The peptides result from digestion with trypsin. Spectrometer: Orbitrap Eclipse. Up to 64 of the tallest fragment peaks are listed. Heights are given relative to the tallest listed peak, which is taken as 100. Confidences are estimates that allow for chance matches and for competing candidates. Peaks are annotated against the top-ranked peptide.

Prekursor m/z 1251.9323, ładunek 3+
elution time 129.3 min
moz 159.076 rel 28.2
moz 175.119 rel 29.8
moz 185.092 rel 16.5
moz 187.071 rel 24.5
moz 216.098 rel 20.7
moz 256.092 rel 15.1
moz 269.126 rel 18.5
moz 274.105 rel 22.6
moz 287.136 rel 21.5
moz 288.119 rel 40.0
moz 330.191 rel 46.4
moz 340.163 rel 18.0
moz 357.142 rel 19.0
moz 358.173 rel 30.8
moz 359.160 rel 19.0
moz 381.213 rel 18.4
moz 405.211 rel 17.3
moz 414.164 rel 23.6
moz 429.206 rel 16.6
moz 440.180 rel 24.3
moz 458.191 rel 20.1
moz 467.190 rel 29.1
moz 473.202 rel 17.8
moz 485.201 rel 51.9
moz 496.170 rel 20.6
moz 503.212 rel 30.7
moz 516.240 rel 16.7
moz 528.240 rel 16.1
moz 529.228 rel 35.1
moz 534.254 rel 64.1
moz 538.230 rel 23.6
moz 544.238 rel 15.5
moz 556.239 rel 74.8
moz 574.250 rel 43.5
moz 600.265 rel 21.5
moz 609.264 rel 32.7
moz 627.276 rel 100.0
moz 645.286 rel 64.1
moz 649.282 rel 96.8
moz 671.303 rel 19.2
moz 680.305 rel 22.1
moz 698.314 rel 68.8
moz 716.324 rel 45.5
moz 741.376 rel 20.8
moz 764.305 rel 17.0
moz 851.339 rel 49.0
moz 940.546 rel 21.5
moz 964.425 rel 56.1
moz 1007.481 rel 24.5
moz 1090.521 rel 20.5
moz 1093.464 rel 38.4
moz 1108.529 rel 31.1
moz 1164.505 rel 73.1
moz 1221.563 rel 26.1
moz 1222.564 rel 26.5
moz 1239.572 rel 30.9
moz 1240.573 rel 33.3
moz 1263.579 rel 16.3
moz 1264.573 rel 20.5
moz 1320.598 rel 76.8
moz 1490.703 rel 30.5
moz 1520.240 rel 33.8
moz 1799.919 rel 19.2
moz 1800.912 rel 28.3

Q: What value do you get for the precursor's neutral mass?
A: 3752.775 Da; that is (m/z − 1.00728) times 3.

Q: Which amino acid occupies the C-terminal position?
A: R (arginine).

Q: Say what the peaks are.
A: y1 = 175.12, y3 = 405.21, y4 = 534.25, y5 = 649.28, y6 = 764.31, y7 = 851.34, y8 = 964.43, y9 = 1093.46, y10 = 1164.51, y11 = 1263.58, y12 = 1320.60, y14 = 1490.70, y17 = 1799.92, b2 = 159.08, b3 = 288.12, b6 = 503.21, b7 = 574.25, b8 = 645.29, b9 = 716.32, y2-NH3 = 287.14, y4-H2O = 516.24, y9-H2O^2 = 538.23, b4-H2O = 357.14, b5-H2O = 414.16, b6-H2O = 485.20, b7-H2O = 556.24, b8-H2O = 627.28, b9-H2O = 698.31, internal PS = 185.09, internal GE = 187.07, internal SGA = 216.10, internal GES-H2O = 256.09, internal GES = 274.11, y11 M+1 = 1264.57, y17 M+1 = 1800.91

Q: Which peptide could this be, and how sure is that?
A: TGESGAAAAPSITLNDEHTMPVLGLGVAELSDDETER
Probability: 0.99
Other possibilities: none

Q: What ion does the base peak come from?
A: m/z 627.276 represents b8-H2O, namely the first 8 residues (TGESGAAA), charge 1+ after loss of water.

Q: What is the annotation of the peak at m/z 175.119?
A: The peak at m/z 175.119 belongs to y1, i.e. the last residue (R), charge 1+.

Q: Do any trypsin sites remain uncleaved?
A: Missed cleavages: none.